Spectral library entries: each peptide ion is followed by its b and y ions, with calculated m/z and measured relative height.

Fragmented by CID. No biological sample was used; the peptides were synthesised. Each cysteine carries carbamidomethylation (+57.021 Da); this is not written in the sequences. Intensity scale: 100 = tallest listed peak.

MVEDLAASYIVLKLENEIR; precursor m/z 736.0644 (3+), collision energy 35
m/z 231.116 intensité 2 "b2"
m/z 360.159 intensité 2 "b3"
m/z 475.186 intensité 2 "b4"
m/z 507.801 intensité 1 "y8++"
m/z 557.335 intensité 2 "y9++"
m/z 588.270 intensité 6 "b5"
m/z 613.877 intensité 2 "y10++"
m/z 659.307 intensité 7 "b6"
m/z 660.331 intensité 4 "y5"
m/z 695.409 intensité 6 "y11++"
m/z 717.389 intensité 18 "b13++"
m/z 738.925 intensité 1 "y12++"
m/z 773.415 intensité 4 "y6"
m/z 774.443 intensité 25 "y13++"
m/z 809.962 intensité 34 "y14++"
m/z 817.376 intensité 2 "b8"
m/z 838.452 intensité 2 "b15++"
m/z 866.504 intensité 8 "y15++"
m/z 895.474 intensité 1 "b16++"
m/z 901.510 intensité 2 "y7"
m/z 924.017 intensité 21 "y16++"
m/z 959.995 intensité 1 "b17++"
m/z 988.539 intensité 100 "y17++"
m/z 1016.537 intensité 1 "b18++"
m/z 1038.073 intensité 11 "y18++"

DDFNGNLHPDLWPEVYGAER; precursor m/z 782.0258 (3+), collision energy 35
m/z 298.145 intensité 2 "y5++"
m/z 375.199 intensité 8 "y3"
m/z 378.130 intensité 3 "b3"
m/z 432.220 intensité 13 "y4"
m/z 457.194 intensité 2 "b8++"
m/z 460.727 intensité 100 "y8++"
m/z 492.173 intensité 3 "b4"
m/z 505.720 intensité 3 "b9++"
m/z 549.194 intensité 2 "b5"
m/z 553.767 intensité 10 "y9++"
m/z 563.233 intensité 2 "b10++"
m/z 595.283 intensité 26 "y5"
m/z 610.309 intensité 3 "y10++"
m/z 619.775 intensité 2 "b11++"
m/z 663.237 intensité 2 "b6"
m/z 667.822 intensité 4 "y11++"
m/z 694.352 intensité 22 "y6"
m/z 712.815 intensité 48 "b12++"
m/z 716.349 intensité 26 "y12++"
m/z 761.341 intensité 13 "b13++"
m/z 776.321 intensité 2 "b7"
m/z 823.394 intensité 12 "y7"
m/z 825.863 intensité 7 "b14++"
m/z 841.420 intensité 7 "y14++"
m/z 875.397 intensité 53 "b15++"
m/z 898.442 intensité 5 "y15++"
m/z 913.380 intensité 7 "b8"
m/z 920.447 intensité 83 "y8"
m/z 926.952 intensité 29 "y16++"
m/z 956.929 intensité 7 "b16++"
m/z 983.974 intensité 50 "y17++"
m/z 985.439 intensité 17 "b17++"
m/z 1010.433 intensité 2 "b9"
m/z 1020.958 intensité 1 "b18++"
m/z 1057.508 intensité 22 "y18++"
m/z 1085.479 intensité 3 "b19++"
m/z 1106.526 intensité 5 "y9"
m/z 1125.460 intensité 2 "b10"
m/z 1219.611 intensité 3 "y10"
m/z 1238.544 intensité 8 "b11"
m/z 1334.638 intensité 2 "y11"
m/z 1424.623 intensité 28 "b12"

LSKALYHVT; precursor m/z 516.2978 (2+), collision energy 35
m/z 201.123 intensité 13 "b2"
m/z 219.134 intensité 4 "y2"
m/z 257.173 intensité 1 "b5++"
m/z 329.218 intensité 4 "b3"
m/z 352.192 intensité 2 "y6++"
m/z 356.193 intensité 9 "y3"
m/z 400.255 intensité 17 "b4"
m/z 407.235 intensité 26 "b7++"
m/z 416.240 intensité 20 "y7++"
m/z 456.769 intensité 100 "b8++"
m/z 459.756 intensité 20 "y8++"
m/z 632.340 intensité 7 "y5"
m/z 676.403 intensité 8 "b6"
m/z 703.377 intensité 14 "y6"
m/z 813.462 intensité 12 "b7"
m/z 831.472 intensité 4 "y7"
m/z 912.530 intensité 7 "b8"
m/z 918.504 intensité 2 "y8"

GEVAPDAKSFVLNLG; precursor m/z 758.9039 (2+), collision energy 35
m/z 286.140 intensité 2 "b3"
m/z 303.166 intensité 3 "y3"
m/z 357.177 intensité 9 "b4"
m/z 416.250 intensité 3 "y4"
m/z 454.230 intensité 9 "b5"
m/z 515.319 intensité 2 "y5"
m/z 532.293 intensité 3 "y10++"
m/z 551.282 intensité 2 "b11++"
m/z 569.257 intensité 5 "b6"
m/z 580.819 intensité 3 "y11++"
m/z 607.824 intensité 5 "b12++"
m/z 616.338 intensité 4 "y12++"
m/z 640.294 intensité 8 "b7"
m/z 662.387 intensité 4 "y6"
m/z 664.846 intensité 26 "b13++"
m/z 665.872 intensité 17 "y13++"
m/z 721.388 intensité 100 "b14++"
m/z 730.393 intensité 12 "y14++"
m/z 749.419 intensité 7 "y7"
m/z 768.389 intensité 2 "b8"
m/z 855.421 intensité 2 "b9"
m/z 877.514 intensité 3 "y8"
m/z 948.551 intensité 4 "y9"
m/z 1002.489 intensité 5 "b10"
m/z 1063.578 intensité 4 "y10"
m/z 1101.557 intensité 13 "b11"
m/z 1160.631 intensité 19 "y11"
m/z 1214.642 intensité 12 "b12"
m/z 1231.668 intensité 3 "y12"
m/z 1328.684 intensité 2 "b13"

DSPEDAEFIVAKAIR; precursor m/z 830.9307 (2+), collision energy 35
m/z 288.203 intensité 2 "y2"
m/z 359.240 intensité 10 "y3"
m/z 429.162 intensité 2 "b4"
m/z 487.335 intensité 9 "y4"
m/z 544.189 intensité 2 "b5"
m/z 558.372 intensité 21 "y5"
m/z 559.340 intensité 14 "y10++"
m/z 615.226 intensité 3 "b6"
m/z 616.854 intensité 10 "y11++"
m/z 657.441 intensité 30 "y6"
m/z 681.375 intensité 2 "y12++"
m/z 729.901 intensité 100 "y13++"
m/z 744.268 intensité 5 "b7"
m/z 770.525 intensité 24 "y7"
m/z 773.417 intensité 85 "y14++"
m/z 891.337 intensité 5 "b8"
m/z 917.593 intensité 38 "y8"
m/z 1004.421 intensité 6 "b9"
m/z 1046.636 intensité 24 "y9"
m/z 1103.489 intensité 4 "b10"
m/z 1117.673 intensité 18 "y10"
m/z 1174.526 intensité 3 "b11"
m/z 1232.700 intensité 10 "y11"
m/z 1361.742 intensité 3 "y12"
m/z 1373.658 intensité 1 "b13"
m/z 1458.795 intensité 2 "y13"
m/z 1486.742 intensité 2 "b14"